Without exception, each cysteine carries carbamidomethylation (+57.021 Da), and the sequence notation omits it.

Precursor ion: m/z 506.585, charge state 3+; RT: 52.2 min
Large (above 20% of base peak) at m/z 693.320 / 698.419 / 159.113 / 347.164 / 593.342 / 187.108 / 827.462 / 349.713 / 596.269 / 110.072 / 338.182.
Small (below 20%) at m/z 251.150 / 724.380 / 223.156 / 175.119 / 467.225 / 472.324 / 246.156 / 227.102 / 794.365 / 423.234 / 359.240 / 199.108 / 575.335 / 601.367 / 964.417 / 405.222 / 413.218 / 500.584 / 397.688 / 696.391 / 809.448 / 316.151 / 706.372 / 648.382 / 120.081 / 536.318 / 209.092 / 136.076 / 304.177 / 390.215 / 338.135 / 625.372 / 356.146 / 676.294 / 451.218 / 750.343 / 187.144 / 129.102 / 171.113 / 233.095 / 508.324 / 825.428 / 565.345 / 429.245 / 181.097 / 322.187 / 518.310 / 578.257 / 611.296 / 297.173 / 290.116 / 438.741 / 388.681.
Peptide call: HLATLGMTPEEYR [almost certain]
Mods: none; Monoisotopic mass: 1516.7344 Da; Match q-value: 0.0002; Order not fixed by the main ion series: H1-L2
Assigned peaks:
ion	m/z
immonium H	110.072
immonium Y	136.076
internal-LG	171.113
y1	175.119
internal-TP-H2O	181.097
internal-TP	199.108
internal-PE-H2O	209.092
a2	223.156
internal-PE	227.102
internal-MT	233.095
b2	251.150
internal-GMT	290.116
b6(2+)	297.173
b3-H2O	304.177
b3	322.187
internal-PEE-H2O	338.135
y2	338.182
y5(2+)	347.164
internal-PEE	356.146
y6-H2O(2+)	388.681
y6(2+)	397.688
b4-H2O	405.222
b8(2+)	413.218
b4	423.234
y3	467.225
precursor-H2O(3+)	500.584
a5	508.324
b5-H2O	518.310
b5	536.318
a6	565.345
b6-H2O	575.335
y4-H2O	578.257
b6	593.342
y4	596.269
y5-NH3	676.294
y5	693.320
a7	696.391
b7-H2O	706.372
b7	724.380
y6	794.365
b8	825.428
y8-H2O	964.417

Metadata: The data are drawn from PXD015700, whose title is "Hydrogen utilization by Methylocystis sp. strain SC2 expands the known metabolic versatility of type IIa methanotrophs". Organism(s): Methylocystis hydrogenophila. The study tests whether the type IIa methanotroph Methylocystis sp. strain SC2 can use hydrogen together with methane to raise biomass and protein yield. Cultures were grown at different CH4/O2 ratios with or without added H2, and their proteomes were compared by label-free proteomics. The peptides result from digestion with trypsin. Acquisition was done on Q Exactive.